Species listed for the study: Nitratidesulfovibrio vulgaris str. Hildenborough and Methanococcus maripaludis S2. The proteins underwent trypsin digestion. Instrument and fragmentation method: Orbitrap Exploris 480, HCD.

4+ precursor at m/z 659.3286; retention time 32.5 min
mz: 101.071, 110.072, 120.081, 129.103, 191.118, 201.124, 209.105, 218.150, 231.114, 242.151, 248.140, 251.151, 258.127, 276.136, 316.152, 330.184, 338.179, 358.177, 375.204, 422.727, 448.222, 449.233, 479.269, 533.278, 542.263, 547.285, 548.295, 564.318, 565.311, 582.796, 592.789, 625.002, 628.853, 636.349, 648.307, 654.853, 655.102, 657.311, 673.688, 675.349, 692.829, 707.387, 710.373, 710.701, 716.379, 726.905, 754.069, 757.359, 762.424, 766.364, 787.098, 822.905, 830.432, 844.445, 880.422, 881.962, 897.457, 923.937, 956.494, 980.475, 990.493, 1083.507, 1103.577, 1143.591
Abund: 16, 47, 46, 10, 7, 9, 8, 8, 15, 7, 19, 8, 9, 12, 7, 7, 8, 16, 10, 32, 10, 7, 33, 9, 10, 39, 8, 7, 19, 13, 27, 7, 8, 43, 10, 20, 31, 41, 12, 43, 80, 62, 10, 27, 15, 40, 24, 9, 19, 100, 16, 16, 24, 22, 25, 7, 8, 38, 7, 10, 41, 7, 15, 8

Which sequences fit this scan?
KDGFVQISDIFAETADQEREHAK (0.99)

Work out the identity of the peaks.
766.364 = y13++; 692.829 = y12++; 110.072 = immonium H; 120.081 = immonium F; 675.349 = b6; 657.311 = y11++; 990.493 = b9; 547.285 = b5; 923.937 = y16++; 592.789 = y10++; 880.422 = y15++; 101.071 = immonium Q; 822.905 = y14++; 1103.577 = b10; 448.222 = b4; 648.307 = y11-H2O++; 542.263 = y9++; 129.103 = y1-H2O; 980.475 = y17++; 757.359 = y13-H2O++; 201.124 = y2-NH3; 338.179 = b6++; 897.457 = y7; 209.105 = int. HA; 218.150 = y2; 449.233 = y7++; 242.151 = int. QI; 316.152 = int. ISD
Probable second peptide in the scan: QFVLQEQTHAPVIADLHAAGVSFR, charge 4, m/z 659.35; its peaks: 276.136 = b2; 375.204 = b3; 565.311 = y5; 636.349 = y6; 707.387 = y7; 844.445 = y8; 1143.591 = y11